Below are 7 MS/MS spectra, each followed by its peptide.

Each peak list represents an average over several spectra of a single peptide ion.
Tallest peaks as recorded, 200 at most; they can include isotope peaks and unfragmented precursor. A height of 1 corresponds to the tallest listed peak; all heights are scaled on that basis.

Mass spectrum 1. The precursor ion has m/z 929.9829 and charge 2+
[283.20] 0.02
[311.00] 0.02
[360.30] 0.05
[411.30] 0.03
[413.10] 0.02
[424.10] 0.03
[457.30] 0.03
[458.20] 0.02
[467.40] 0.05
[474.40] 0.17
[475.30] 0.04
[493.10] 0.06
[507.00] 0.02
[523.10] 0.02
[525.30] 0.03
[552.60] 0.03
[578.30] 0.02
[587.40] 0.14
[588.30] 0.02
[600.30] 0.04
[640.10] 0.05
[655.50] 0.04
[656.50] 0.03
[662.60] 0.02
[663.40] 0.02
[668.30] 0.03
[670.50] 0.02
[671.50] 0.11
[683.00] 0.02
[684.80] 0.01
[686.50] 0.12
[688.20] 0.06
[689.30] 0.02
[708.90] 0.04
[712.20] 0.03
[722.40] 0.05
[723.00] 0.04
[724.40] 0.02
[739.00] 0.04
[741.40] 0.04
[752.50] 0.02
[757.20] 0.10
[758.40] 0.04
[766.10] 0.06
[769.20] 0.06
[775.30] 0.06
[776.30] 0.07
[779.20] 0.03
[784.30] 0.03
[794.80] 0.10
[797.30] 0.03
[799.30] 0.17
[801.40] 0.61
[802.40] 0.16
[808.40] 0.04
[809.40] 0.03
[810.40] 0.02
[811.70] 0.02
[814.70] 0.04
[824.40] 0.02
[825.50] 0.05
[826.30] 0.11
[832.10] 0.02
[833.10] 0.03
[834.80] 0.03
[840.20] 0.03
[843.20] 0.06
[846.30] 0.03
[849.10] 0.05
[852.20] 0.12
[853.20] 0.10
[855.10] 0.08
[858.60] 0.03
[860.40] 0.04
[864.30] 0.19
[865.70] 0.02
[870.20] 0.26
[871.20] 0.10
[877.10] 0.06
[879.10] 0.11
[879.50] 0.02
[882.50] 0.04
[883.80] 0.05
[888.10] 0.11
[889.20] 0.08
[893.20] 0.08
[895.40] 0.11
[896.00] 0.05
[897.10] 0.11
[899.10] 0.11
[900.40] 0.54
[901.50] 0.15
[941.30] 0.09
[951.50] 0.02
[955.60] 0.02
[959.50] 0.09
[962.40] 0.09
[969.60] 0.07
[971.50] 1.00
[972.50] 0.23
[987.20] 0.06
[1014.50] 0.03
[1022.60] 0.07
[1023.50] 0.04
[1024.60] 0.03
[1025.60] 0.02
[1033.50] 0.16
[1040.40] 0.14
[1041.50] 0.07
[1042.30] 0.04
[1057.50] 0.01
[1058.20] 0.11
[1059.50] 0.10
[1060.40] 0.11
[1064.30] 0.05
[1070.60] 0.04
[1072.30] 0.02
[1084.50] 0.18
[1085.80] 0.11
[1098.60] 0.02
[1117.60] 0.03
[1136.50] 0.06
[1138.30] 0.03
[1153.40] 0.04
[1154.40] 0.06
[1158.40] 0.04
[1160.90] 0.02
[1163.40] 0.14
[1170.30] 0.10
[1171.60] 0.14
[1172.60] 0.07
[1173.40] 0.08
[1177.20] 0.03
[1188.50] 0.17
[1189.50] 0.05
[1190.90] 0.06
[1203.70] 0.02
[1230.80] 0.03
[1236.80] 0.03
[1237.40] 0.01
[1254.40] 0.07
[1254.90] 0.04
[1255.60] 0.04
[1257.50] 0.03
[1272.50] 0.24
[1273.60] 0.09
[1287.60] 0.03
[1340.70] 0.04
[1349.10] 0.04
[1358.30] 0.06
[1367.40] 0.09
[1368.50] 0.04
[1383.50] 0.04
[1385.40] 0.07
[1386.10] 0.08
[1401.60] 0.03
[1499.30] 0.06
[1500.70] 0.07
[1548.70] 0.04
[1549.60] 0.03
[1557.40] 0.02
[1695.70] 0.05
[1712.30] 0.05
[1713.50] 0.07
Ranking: {"YFFETSIAVDVINGGVK": "99%"}
Calculated mass: 1857.9513 Da
Cleavages seen: 10 of 16
Order not shown by the fragments: Y1-F2, F3-T5, G14-K17
Annotated peaks: y10+ = 971.50; y8+ = 801.40; y9+ = 900.40; b7-H2O+ = 870.20; b11+ or y13+ = 1272.50; y10+ isotope = 972.50; y11+ = 1084.50; y5+ = 474.40; y8+ isotope = 802.40; y9+ isotope = 901.50; y6+ = 587.40; y12+ = 1171.60; b9-H2O+ = 1040.40; y7+ = 686.50; b7-H2O+ isotope = 871.20; b6-H2O+ = 757.20; b8-H2O+ = 941.30; b8+ = 959.50; b10+ = 1173.40; y12+ isotope = 1172.60; b9-H2O+ isotope = 1041.50; b5+ = 688.20; b6+ = 775.30; y4+ = 360.30; y5+ isotope = 475.30; y9-H2O+ = 882.50; a7+ = 860.40; y15+ = 1548.70; y15+ isotope = 1549.60; b5+ isotope = 689.30; y6+ isotope = 588.30

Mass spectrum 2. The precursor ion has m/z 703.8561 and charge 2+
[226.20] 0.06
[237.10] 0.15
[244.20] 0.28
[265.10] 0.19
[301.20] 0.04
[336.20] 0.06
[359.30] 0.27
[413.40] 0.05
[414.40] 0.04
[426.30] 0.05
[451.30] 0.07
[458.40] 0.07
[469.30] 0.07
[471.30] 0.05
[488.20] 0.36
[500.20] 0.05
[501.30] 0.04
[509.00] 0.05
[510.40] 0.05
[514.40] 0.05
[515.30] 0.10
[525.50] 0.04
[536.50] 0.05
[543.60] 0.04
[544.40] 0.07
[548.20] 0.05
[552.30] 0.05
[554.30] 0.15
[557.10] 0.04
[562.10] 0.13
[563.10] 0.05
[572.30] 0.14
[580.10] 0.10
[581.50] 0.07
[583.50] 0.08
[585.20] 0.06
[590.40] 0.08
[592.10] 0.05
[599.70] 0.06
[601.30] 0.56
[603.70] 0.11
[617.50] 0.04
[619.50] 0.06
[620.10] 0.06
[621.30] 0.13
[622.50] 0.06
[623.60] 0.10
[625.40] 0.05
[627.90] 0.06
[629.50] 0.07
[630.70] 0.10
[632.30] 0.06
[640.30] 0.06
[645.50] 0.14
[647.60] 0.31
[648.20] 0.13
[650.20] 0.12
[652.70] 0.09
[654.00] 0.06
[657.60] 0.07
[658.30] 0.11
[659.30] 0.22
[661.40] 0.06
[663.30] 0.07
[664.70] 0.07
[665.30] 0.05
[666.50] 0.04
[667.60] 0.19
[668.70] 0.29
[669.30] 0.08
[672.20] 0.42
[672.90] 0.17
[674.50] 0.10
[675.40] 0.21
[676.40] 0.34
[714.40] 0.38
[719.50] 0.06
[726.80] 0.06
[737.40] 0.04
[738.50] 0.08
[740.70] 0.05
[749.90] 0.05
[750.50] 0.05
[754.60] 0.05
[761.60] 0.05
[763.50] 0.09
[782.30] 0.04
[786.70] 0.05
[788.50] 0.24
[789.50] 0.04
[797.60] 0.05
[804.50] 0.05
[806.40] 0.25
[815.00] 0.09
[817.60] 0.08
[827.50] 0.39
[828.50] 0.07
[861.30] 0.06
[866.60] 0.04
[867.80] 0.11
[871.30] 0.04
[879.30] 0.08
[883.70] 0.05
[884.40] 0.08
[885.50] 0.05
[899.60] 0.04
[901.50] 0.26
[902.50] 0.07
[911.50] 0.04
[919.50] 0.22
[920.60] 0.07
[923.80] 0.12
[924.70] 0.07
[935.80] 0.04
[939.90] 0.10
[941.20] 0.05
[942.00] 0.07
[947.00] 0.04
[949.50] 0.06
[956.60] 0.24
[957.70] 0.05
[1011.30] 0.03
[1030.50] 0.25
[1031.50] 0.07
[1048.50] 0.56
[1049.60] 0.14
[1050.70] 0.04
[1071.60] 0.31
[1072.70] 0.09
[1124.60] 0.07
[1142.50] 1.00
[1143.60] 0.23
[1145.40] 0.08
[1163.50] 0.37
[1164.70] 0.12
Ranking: {"TYADEILLEDPK": "99%"}
Calculated mass: 1405.6977 Da
Cleavages seen: 9 of 11
Order not shown by the fragments: T1-Y2, P11-K12
Annotated peaks: y10+ = 1142.50; y5+ = 601.30; b9+ = 1048.50; y7+ = 827.50; y6+ = 714.40; b10+ = 1163.50; y4+ = 488.20; y9+ = 1071.60; y2+ = 244.20; y3+ = 359.30; b8-H2O+ = 901.50; b7+ = 806.40; b9-H2O+ = 1030.50; y8+ = 956.60; y10+ isotope = 1143.60; b8+ = 919.50; b6-H2O+ = 675.40; b2+ = 265.10; a2+ = 237.10; b9+ isotope = 1049.60; b10+ isotope = 1164.70; b5+ = 580.10; y9+ isotope = 1072.70; y7+ isotope = 828.50; b8+ isotope = 920.60; b9-H2O+ isotope = 1031.50; y10-H2O+ = 1124.60; b8-H2O+ isotope = 902.50; b3+ = 336.20; y2-H2O+ = 226.20; a5+ = 552.30; y8+ isotope = 957.70

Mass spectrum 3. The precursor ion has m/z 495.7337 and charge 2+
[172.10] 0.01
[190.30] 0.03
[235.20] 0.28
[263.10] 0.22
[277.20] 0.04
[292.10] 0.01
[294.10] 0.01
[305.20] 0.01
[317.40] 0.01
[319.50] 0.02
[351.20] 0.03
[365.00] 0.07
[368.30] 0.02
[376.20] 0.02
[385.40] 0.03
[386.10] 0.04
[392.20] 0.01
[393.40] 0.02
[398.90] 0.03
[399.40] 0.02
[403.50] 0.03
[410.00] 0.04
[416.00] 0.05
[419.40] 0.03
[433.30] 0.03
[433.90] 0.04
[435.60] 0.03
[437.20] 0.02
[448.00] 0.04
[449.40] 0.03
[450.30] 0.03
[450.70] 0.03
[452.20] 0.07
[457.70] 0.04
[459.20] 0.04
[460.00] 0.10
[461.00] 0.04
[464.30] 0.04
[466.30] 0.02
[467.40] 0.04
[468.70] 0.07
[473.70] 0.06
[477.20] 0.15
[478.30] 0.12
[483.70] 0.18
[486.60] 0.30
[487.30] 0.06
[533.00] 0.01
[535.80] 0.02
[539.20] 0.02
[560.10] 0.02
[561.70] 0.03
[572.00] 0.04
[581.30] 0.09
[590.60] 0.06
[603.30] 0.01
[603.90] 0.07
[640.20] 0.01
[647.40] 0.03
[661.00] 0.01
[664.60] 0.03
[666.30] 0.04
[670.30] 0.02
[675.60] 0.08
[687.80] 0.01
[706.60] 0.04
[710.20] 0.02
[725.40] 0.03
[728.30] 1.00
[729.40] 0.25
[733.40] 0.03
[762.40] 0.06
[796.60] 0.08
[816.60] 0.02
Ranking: {"YVFETM[Oxidation]GK": "95%"}
Calculated mass: 989.4528 Da
Cleavages seen: 4 of 7
Order not shown by the fragments: Y1-V2, M6-K8
Annotated peaks: y6+ = 728.30; p-H2O++ = 486.60; a2+ = 235.20; y6+ isotope = 729.40; b2+ = 263.10; y5+ = 581.30; y4+ = 452.20; y3+ = 351.20; b4+ = 539.20

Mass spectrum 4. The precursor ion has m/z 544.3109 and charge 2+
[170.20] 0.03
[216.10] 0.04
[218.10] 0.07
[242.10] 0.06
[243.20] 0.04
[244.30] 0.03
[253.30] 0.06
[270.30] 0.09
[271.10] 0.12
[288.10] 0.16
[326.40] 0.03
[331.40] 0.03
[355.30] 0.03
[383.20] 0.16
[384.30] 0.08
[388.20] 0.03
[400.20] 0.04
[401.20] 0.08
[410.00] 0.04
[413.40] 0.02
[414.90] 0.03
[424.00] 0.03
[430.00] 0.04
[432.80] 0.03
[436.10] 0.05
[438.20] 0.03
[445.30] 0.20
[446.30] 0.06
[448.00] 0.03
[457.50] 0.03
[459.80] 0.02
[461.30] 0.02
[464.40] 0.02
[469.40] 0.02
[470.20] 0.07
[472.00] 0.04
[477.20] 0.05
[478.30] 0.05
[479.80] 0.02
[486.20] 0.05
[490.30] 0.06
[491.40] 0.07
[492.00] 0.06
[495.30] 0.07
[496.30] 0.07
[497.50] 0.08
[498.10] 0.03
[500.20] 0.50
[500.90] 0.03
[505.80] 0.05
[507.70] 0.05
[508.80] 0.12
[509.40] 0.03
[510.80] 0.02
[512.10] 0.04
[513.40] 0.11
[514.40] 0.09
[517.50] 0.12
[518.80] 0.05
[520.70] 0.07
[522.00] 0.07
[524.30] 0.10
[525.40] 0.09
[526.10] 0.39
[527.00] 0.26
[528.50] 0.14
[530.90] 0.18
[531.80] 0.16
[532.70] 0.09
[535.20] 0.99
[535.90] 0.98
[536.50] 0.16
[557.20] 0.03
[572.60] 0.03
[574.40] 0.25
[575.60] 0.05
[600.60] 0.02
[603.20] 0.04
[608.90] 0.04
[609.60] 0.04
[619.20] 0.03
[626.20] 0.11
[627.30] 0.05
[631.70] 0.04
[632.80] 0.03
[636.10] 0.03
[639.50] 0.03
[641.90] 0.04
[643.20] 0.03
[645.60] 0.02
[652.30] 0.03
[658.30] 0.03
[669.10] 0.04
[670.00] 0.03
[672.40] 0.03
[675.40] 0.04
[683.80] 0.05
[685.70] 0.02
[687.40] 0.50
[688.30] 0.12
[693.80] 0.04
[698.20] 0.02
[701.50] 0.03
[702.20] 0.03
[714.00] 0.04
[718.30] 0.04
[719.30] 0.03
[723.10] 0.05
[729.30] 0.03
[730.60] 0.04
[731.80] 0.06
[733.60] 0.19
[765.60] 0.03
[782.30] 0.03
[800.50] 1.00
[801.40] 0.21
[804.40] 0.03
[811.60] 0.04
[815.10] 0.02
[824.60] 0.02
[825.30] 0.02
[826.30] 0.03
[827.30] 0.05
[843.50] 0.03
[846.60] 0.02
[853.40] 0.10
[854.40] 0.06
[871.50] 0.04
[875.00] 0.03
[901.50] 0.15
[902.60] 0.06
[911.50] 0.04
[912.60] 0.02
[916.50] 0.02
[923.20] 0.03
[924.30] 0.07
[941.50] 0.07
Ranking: {"WTILENIAK": "99%"}
Calculated mass: 1086.6073 Da
Cleavages seen: 7 of 8
Order not shown by the fragments: N6-I7
Annotated peaks: y7+ = 800.50; p-H2O++ = 535.20; y6+ = 687.40; y5+ = 574.40; y7+ isotope = 801.40; y4+ = 445.30; b2+ = 288.10; b3-H2O+ = 383.20; y8+ = 901.50; y6+ isotope = 688.30; b2-NH3+ = 271.10; b7-NH3+ = 853.40; b3+ = 401.20; y2+ = 218.10; b8+ = 941.50; y8+ isotope = 902.60; y4+ isotope = 446.30; b7-NH3+ isotope = 854.40; y5+ isotope = 575.60

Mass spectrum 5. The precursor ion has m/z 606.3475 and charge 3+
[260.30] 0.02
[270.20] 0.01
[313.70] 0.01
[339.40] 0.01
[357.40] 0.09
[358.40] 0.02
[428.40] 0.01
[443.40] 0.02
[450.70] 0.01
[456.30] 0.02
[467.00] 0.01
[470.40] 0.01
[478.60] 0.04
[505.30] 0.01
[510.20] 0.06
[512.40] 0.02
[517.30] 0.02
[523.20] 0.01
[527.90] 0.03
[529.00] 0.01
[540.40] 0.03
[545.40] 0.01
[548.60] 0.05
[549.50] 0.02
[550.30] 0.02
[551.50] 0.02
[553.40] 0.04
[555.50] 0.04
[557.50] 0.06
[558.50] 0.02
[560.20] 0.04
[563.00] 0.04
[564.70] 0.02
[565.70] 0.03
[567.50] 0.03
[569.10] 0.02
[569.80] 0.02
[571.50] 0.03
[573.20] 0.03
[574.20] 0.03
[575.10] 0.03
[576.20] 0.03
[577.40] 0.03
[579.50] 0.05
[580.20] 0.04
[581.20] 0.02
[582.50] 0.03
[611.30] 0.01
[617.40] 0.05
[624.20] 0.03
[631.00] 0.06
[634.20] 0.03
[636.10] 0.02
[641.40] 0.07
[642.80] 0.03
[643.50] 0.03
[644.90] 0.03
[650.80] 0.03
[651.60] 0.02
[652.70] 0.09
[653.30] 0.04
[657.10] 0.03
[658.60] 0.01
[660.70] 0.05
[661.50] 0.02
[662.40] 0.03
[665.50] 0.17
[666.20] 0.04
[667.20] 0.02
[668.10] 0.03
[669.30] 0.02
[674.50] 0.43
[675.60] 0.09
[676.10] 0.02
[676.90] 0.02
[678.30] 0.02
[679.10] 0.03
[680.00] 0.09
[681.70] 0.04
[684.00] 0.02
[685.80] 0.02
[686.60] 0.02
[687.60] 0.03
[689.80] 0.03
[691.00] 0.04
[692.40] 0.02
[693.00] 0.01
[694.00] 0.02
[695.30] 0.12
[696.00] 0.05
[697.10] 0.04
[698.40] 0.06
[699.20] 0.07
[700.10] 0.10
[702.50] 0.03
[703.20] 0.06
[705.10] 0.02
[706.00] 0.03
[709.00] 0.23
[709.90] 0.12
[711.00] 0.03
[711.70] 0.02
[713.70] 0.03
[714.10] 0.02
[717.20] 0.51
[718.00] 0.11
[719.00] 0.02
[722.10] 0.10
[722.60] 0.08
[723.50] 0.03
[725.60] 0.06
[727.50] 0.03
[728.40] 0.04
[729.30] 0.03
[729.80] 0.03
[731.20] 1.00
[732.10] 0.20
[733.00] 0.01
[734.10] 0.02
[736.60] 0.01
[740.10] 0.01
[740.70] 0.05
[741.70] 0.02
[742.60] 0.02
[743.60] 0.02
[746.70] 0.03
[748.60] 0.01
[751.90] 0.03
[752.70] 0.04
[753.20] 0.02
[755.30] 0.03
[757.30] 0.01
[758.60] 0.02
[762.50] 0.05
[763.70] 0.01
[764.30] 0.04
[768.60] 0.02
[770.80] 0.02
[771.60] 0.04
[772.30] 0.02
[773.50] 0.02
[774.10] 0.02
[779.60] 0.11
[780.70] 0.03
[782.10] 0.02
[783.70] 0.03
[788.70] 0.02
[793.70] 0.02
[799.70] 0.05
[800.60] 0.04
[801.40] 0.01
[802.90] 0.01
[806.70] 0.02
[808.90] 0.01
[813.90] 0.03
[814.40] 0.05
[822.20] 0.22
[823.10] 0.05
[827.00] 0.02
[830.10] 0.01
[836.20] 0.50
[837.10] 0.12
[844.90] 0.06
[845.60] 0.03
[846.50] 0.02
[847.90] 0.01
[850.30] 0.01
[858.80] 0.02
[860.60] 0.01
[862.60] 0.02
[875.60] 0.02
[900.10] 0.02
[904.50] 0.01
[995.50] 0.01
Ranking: {"TGRIELERGYATIPLK": "99%"}
Calculated mass: 1816.0207 Da
Cleavages seen: 5 of 15
Order not shown by the fragments: T1-I4, E5-T12
Annotated peaks: b13++ = 731.20; b15++ = 836.20; b12++ = 674.50; b12-H2O++ = 665.50; y12++ = 695.30; b14++ = 779.60; b13-H2O++ = 722.10; y3+ = 357.40; y3+ isotope = 358.40

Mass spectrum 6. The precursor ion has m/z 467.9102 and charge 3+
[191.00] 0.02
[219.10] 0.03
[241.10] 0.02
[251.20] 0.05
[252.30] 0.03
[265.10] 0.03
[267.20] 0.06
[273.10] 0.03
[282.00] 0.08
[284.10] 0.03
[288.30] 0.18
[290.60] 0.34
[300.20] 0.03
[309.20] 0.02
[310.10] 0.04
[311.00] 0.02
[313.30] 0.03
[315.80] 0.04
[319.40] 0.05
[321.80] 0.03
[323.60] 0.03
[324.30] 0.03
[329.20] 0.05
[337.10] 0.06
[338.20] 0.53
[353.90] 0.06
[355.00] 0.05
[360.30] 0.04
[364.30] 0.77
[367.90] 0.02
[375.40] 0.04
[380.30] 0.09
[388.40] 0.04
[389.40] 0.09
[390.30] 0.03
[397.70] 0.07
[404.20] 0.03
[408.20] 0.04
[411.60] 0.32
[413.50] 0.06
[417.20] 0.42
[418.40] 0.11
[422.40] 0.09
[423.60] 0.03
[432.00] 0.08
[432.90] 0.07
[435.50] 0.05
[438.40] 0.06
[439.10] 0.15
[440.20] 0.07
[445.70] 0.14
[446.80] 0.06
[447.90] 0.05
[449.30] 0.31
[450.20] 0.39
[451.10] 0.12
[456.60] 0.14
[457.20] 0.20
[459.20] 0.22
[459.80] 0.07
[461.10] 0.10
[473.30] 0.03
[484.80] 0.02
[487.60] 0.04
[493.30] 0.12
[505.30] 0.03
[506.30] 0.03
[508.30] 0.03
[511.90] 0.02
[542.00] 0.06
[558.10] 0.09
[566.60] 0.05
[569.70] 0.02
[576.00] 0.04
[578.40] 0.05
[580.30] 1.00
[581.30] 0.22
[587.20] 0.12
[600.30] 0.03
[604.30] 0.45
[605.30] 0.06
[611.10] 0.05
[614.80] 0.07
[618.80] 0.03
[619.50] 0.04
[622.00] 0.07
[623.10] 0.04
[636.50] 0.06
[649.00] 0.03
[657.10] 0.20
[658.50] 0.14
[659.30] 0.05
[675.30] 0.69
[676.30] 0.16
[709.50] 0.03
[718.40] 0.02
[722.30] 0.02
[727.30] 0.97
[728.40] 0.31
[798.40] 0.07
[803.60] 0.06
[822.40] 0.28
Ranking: {"TGLGQFAFYEIR": "99%"}
Calculated mass: 1400.7089 Da
Cleavages seen: 7 of 11
Order not shown by the fragments: T1-G4, I11-R12
Annotated peaks: y4+ = 580.30; y5+ = 727.30; y5++ = 364.30; b7+ = 675.30; b7++ = 338.20; b6+ = 604.30; y3+ = 417.20; y4++ = 290.60; b8++ = 411.60; y5+ isotope = 728.40; b8+ = 822.40; y4+ isotope = 581.30; b5+ = 457.20; y2+ = 288.30; b7+ isotope = 676.30; b9++ = 493.30; y3+ isotope = 418.40; b10++ = 558.10; y6+ = 798.40; b4+ = 329.20

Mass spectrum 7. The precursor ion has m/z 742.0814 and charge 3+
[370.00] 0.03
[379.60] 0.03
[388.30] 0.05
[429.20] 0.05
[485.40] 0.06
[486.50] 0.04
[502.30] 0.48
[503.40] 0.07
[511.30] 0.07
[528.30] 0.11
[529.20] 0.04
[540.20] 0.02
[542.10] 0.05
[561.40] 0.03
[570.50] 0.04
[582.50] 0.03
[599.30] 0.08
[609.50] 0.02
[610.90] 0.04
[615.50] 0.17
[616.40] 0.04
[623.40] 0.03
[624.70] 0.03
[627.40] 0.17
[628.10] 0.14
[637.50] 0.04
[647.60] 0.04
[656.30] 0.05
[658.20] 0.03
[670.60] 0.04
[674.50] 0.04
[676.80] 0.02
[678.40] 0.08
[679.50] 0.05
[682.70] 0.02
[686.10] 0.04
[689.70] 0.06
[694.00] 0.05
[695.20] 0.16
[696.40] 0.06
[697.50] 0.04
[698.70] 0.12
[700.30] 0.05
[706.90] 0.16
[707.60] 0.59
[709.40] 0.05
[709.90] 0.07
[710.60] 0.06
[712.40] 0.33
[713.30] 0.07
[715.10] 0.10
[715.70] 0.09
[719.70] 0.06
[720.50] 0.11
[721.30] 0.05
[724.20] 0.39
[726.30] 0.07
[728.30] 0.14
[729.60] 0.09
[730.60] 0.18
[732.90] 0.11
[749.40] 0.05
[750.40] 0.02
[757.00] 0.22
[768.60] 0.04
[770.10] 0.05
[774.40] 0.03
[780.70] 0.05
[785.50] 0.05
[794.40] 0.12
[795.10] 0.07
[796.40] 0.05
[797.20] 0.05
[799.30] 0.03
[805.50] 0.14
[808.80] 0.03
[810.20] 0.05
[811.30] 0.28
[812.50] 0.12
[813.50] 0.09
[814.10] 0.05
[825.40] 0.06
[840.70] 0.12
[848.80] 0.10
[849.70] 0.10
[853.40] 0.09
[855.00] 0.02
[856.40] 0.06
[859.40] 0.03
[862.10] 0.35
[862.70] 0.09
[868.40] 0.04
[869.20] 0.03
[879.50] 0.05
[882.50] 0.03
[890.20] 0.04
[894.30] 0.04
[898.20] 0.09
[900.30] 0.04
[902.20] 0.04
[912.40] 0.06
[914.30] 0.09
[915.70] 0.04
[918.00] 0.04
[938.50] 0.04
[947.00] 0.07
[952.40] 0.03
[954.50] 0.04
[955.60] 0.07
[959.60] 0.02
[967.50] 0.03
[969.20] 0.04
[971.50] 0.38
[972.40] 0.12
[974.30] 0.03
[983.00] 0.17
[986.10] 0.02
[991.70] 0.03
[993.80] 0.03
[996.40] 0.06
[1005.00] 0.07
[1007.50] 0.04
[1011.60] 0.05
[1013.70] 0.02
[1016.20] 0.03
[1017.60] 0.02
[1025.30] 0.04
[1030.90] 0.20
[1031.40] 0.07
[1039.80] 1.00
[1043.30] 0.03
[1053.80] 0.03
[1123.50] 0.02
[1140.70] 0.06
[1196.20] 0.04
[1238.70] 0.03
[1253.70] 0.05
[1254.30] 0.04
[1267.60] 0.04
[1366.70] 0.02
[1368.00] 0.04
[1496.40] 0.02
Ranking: {"TNVNVAIVGTGNIGGELLNQIK": "98%"}
Calculated mass: 2223.2223 Da
Cleavages seen: 15 of 21
Order not shown by the fragments: T1-N4, T10-N12, G15-E16
Annotated peaks: b21++ = 1039.80; y14++ = 707.60; y4+ = 502.30; y9+ = 971.50; b18++ = 862.10; b7+ = 712.40; b8+ = 811.30; y15++ = 757.00; b20++ = 983.00; b13++ = 627.40; y5+ = 615.50; y6+ = 728.30; b17++ = 805.50; b8-NH3+ = 794.40; y9+ isotope = 972.40; b5+ = 528.30; y17++ = 848.80; y8+ = 914.30; b6+ = 599.30; y4+ isotope = 503.40; b7+ isotope = 713.30; b12+ = 1140.70; b13+ = 1253.70; b4+ = 429.20; y3+ = 388.30; b5+ isotope = 529.20; b9+ = 868.40; y5+ isotope = 616.40

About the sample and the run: Biological source: Schizosaccharomyces pombe. Fragmentation method: CID. Fragment tolerance: 0.5 m/z.